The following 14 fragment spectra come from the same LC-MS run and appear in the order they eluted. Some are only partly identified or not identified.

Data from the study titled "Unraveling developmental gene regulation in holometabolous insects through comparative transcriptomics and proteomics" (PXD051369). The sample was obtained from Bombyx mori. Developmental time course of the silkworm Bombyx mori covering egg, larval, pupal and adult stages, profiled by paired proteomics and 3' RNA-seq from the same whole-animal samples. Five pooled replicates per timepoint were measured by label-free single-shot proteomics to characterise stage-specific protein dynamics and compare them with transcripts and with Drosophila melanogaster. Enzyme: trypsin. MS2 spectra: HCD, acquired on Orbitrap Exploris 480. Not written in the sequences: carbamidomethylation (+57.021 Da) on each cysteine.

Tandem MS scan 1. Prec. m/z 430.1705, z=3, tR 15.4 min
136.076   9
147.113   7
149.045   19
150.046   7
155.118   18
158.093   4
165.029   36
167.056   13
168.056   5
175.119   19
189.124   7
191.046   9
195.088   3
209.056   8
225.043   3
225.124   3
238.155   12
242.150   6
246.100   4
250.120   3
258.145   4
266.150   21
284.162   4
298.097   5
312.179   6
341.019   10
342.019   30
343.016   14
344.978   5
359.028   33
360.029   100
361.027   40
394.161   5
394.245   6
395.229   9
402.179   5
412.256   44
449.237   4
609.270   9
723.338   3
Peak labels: nothing assigned
What it could be: not identified

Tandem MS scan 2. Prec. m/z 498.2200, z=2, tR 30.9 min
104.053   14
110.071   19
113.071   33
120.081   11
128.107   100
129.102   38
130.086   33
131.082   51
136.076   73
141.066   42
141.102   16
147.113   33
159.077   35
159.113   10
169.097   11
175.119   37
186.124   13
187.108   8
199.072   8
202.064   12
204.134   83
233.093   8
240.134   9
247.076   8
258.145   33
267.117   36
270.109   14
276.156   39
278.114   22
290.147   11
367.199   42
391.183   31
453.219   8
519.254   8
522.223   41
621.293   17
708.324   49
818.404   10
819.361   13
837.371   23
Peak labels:
y1 +K: 147.11
y2 +E: 276.16
y3 +D: 391.18
y4 +M: 522.22
y5 +V: 621.29
y6 +S: 708.32
y7 +E: 837.37
b2 +GT: 159.08
y1-H2O: 129.10
y1-NH3: 130.09
y2-H2O: 258.15
y7-H2O: 819.36
b2-H2O: 141.07
b3-H2O: 270.11
a2: 131.08
internal SV-CO: 159.11
internal SV-H2O: 169.10
internal SV: 187.11
internal MD: 247.08
M immonium: 104.05
What it could be:
  GTESVMDEK, high
Molecular formula: C39H66N10O18S
Matched intensity: 49%

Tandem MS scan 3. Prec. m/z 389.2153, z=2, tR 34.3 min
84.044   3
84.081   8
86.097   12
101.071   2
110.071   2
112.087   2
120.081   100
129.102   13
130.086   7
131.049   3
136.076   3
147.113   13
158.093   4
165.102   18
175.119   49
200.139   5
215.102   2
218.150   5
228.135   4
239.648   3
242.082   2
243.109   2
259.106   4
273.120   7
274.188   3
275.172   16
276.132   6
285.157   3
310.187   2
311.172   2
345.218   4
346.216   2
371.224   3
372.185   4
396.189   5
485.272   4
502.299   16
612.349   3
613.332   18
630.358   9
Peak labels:
y1 +K: 147.11
y2 +A: 218.15
y3 +G: 275.17
y5 +NI: 502.30
y6 +Q: 630.36
b2 +FQ: 276.13
y1-H2O: 129.10
y1-NH3: 130.09
y2-H2O: 200.14
y5-NH3: 485.27
y6-NH3: 613.33
b2-NH3: 259.11
internal NI: 228.14
internal QN: 243.11
internal NIG: 285.16
Q-NH3 immonium: 84.04
K-NH3 immonium: 84.08
L/I immonium: 86.10
Q immonium: 101.07
F immonium: 120.08
What it could be:
  FQNIGAK, fairly high
Molecular formula: C35H56N10O10
Matched intensity: 67%

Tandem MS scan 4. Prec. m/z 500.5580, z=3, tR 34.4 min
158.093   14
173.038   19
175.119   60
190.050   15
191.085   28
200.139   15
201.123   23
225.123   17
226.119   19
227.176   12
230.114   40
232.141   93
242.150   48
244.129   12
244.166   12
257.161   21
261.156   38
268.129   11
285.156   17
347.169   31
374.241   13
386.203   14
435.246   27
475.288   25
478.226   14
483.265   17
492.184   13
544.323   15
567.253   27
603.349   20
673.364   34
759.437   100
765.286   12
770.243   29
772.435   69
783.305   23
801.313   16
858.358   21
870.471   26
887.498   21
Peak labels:
y7: 858.36
What it could be:
  ADNIDISNEHDEK, low

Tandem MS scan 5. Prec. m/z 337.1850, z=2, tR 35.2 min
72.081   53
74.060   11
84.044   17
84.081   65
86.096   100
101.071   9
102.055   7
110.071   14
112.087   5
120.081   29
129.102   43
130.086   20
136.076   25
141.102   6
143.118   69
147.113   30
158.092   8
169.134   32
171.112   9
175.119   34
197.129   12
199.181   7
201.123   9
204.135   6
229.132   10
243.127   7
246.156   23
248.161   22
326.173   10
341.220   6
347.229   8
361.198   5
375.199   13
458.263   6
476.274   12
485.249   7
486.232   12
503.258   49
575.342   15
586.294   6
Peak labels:
y1 +R: 175.12
y2 +A: 246.16
y3 +E: 375.20
y5 +AG: 503.26
b2 +AV: 171.11
y1-NH3: 158.09
y2-NH3: 229.13
y5-H2O: 485.25
y5-NH3: 486.23
y5-H2O^2: 243.13
a2: 143.12
V immonium: 72.08
E-H2O immonium: 84.04
E immonium: 102.06
R-NH3 immonium: 112.09
What it could be:
  AVAGEAR, low

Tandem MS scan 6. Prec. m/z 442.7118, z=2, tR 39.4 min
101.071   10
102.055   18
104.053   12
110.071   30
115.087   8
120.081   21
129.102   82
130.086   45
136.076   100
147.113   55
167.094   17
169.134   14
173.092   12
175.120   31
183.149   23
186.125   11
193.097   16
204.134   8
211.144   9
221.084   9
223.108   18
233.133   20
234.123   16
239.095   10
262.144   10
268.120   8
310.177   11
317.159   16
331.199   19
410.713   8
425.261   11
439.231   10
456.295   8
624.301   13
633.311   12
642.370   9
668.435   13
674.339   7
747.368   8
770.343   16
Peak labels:
y1 +K: 147.11
y2 +D: 262.14
y5 +TNF: 624.30
y1-H2O: 129.10
y1-NH3: 130.09
a2: 233.13
parent-CH4SO^2: 410.71
M immonium: 104.05
F immonium: 120.08
What it could be:
  M[+15.9949]ITNFDK, medium

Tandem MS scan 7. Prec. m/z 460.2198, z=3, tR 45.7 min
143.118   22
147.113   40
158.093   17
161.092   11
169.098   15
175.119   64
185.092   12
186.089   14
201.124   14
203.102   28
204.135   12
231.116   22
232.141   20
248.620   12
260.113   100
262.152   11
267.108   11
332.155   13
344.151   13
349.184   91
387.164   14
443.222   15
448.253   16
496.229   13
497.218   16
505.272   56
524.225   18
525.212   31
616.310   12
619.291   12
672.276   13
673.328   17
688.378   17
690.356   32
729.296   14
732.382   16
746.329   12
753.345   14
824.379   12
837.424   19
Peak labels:
y1 +R: 175.12
y2 +S: 262.15
y3 +S: 349.18
y4 +V: 448.25
y5 +G: 505.27
y7 +GQ: 690.36
y8 +F: 837.42
b6: 746.33
y1-NH3: 158.09
y3-NH3: 332.16
y6-NH3: 616.31
y7-NH3: 673.33
b3-H2O: 387.16
b4-H2O: 524.23
b4-NH3: 525.21
b5-NH3: 672.28
b6-NH3: 729.30
internal GQ: 186.09
internal EH: 267.11
What it could be:
  QFEHFGQGVSSR, high
Molecular formula: C60H87N19O19
Matched intensity: 52%

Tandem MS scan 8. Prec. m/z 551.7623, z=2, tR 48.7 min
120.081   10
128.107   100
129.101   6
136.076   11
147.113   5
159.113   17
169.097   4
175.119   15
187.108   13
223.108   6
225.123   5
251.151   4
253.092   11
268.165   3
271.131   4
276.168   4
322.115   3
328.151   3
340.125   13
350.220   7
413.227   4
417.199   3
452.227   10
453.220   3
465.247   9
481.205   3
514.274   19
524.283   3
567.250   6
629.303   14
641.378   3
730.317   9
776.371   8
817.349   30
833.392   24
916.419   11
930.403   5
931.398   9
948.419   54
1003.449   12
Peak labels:
y1 +R: 175.12
y3 +NY: 452.23
y4 +D: 567.25
y5 +Y: 730.32
y6 +S: 817.35
y7 +V: 916.42
y8 +S: 1003.45
b2 +VS: 187.11
b2-H2O: 169.10
b3-H2O: 268.17
a2: 159.11
Y immonium: 136.08
What it could be:
  VSVSYDNYR, high
Molecular formula: C48H71N13O17
Matched intensity: 29%

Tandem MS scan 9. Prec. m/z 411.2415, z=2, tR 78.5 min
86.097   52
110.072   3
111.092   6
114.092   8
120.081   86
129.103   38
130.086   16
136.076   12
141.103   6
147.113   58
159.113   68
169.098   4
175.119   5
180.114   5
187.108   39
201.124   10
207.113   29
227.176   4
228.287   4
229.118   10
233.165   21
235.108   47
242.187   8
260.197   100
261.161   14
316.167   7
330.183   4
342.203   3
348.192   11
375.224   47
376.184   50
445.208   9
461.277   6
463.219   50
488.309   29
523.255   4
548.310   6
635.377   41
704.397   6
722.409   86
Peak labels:
y1 +K: 147.11
y2 +I: 260.20
y3 +D: 375.22
y4 +I: 488.31
y5 +F: 635.38
y6 +S: 722.41
b2 +VS: 187.11
y1-H2O: 129.10
y1-NH3: 130.09
y2-H2O: 242.19
y6-H2O: 704.40
b2-H2O: 169.10
b3-H2O: 316.17
a2: 159.11
internal ID-CO: 201.12
internal SF-CO: 207.11
internal ID: 229.12
internal FI-CO: 233.17
internal SF: 235.11
internal FI: 261.16
internal SFI-H2O: 330.18
internal IDI: 342.20
internal SFI: 348.19
internal FID: 376.18
internal SFID: 463.22
L/I immonium: 86.10
F immonium: 120.08
What it could be:
  VSFIDIK, high
Molecular formula: C39H64N8O11
Matched intensity: 92%

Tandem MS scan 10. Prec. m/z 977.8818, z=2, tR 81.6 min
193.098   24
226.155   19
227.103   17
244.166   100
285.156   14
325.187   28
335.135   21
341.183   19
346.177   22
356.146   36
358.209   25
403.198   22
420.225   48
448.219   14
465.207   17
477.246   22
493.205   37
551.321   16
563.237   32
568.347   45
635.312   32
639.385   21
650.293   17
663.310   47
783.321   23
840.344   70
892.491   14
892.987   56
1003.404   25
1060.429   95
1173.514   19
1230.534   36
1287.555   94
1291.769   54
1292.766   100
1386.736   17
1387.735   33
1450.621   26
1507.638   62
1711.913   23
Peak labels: nothing assigned
What it could be: none found
A peptide near this m/z would explain some peaks: GYGGLGYGGLGYGGYGGGCGR, charge 2, m/z 977.93; its peaks: b4 335.14, b5 448.22, y6 563.24, y8 783.32, y9 840.34, y10 1003.40, y11 1060.43, y12 1173.51, y13 1230.53, y14 1287.56, y15 1450.62, y16 1507.64

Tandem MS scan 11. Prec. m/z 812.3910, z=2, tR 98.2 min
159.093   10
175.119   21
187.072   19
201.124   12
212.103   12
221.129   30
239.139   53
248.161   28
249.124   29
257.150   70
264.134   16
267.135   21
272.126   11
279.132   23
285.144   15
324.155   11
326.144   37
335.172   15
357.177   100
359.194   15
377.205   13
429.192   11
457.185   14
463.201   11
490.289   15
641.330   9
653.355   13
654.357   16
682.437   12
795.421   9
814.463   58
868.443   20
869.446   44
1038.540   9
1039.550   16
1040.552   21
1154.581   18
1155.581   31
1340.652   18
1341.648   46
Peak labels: nothing assigned
What it could be: unidentified

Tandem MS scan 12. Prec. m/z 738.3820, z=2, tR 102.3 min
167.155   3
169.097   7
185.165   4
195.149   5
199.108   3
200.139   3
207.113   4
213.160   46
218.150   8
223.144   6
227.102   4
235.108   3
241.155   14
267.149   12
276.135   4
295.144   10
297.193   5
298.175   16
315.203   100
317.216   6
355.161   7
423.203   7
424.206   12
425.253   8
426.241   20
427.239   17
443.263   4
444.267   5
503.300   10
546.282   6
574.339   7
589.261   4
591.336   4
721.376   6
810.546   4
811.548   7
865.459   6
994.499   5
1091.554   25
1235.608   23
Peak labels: nothing assigned
What it could be: not identified

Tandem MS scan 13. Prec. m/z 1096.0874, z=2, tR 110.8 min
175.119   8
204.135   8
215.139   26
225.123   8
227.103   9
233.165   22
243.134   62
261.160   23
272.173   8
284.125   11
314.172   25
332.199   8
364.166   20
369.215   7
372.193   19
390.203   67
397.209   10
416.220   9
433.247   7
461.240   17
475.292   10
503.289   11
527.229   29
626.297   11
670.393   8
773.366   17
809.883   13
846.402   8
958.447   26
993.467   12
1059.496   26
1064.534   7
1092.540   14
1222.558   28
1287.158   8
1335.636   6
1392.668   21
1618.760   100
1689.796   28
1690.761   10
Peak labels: nothing assigned
What it could be: unidentified
A peptide near this m/z would explain some peaks: ELFIAPEGLYTGQFVYCGK, charge 2, m/z 1096.54; its peaks: y2 204.14, b2 243.13, y3 364.17, b3 390.20, b4 503.29, y4 527.23, y5 626.30, y6 773.37, y8 958.45, y9 1059.50, y10 1222.56, y11 1335.64, y12 1392.67, y14 1618.76, y15 1689.80

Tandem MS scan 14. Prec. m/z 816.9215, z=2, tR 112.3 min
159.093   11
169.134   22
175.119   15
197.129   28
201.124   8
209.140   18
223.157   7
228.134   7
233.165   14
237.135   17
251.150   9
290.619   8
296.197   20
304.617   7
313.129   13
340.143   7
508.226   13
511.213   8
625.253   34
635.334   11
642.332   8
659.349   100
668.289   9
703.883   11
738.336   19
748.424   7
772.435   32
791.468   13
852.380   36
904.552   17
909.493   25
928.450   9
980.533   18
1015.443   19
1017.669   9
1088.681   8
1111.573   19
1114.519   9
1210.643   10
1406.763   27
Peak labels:
y1 +R: 175.12
y7: 791.47
y8 +L: 904.55
y10 +AL: 1088.68
What it could be:
  DANDEALLTSLLTTR, medium